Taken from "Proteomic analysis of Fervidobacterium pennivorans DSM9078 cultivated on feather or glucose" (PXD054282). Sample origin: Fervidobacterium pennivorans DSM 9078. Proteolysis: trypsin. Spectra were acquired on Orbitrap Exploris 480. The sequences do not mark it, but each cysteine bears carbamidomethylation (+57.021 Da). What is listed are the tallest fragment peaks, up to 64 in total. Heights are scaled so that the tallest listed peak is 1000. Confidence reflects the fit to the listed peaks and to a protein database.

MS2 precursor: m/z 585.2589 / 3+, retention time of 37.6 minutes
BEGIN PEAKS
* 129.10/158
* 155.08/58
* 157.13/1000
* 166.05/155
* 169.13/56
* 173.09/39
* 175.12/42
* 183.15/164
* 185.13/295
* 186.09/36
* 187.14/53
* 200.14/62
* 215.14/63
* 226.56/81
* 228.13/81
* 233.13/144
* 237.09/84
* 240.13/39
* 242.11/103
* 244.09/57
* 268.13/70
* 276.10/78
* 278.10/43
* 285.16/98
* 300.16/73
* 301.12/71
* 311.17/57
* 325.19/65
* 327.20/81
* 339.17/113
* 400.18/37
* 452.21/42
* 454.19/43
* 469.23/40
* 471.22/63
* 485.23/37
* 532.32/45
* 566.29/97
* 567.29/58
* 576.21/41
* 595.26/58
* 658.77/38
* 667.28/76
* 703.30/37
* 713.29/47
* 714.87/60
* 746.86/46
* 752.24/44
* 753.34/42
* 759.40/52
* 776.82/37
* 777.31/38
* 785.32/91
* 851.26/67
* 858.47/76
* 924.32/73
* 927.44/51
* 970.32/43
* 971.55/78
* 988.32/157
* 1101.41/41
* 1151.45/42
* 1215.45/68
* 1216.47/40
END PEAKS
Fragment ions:
166.05: y1 +M(+15.99)
237.09: y2 +A
576.21: y5 +HSD
851.26: y7 +CD
988.32: y8 +H
1101.41: y9 +I
1215.45: y10 +N
713.29: y12++ +PI
785.32: y14++ +SG
185.13: b2 +AL
173.09: y2-CH4SO
924.32: y8-CH4SO
970.32: y8-H2O
1151.45: y10-CH4SO
311.17: b4-H2O
157.13: a2
155.08: GP internal
200.14: IN-CO internal
228.13: IN internal
242.11: SGP internal
325.19: PIN internal
Possible identities:
* ALSGPINIHCDHSDAM(+15.99): 99%
Modifications: oxidation on M16; Formula: C71H112N22O26S2; Monoisotopic mass: 1752.7560 Da; Intensity explained: 49%; Protein match: Pyruvate synthase subunit PorA (Ferpe_1201, H9UCP6); Protein positions: 110-125; Neutral mass: 1752.755 Da; Specificity: one end was not made by the enzyme; Order taken from the database: A1-L2, S3-G4, P5-I6, C10-D11, H12-D14